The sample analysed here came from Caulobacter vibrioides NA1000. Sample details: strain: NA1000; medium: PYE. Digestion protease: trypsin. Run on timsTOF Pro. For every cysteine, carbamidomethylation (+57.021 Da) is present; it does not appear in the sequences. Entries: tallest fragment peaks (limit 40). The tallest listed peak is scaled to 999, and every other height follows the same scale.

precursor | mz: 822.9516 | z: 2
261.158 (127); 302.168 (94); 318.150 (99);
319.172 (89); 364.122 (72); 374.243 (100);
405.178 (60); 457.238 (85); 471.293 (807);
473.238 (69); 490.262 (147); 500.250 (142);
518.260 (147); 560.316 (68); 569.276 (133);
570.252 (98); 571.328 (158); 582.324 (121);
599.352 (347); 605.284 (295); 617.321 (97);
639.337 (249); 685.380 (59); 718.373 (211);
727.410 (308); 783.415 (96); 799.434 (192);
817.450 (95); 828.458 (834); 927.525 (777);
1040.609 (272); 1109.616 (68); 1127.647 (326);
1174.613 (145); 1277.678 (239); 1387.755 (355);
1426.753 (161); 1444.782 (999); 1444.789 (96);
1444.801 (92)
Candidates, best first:
1. SIGPYSLVTQQPLGGK (confident, 99%)
PTMs: none
Chemical formula: C74H121N19O23
Mass error: +0.2 ppm
Share of listed intensity explained: 79%
Cleavages seen: 11 of 15
Source protein: DNA-directed RNA polymerase subunit beta (rpoB, B8GZW7)
Location: 1261-1276
Protein's organism: Caulobacter vibrioides
Annotated peaks:
ion	m/z
y14	1444.782
y8	828.458
y5	471.293
y9	927.525
y13	1387.755
y6	599.352
y11	1127.647
y7	727.410
b6	605.284
y10	1040.609
b7	718.373
b8-18	799.434
y14-18	1426.753
b5	518.260
b11	1174.613
b5-18	500.250
y3	261.158
y6-17	582.324
y4	374.243
b8	817.450
int VTQQ	457.238
y11-18	1109.616
int GPYS	405.178
y13-18^2+	685.380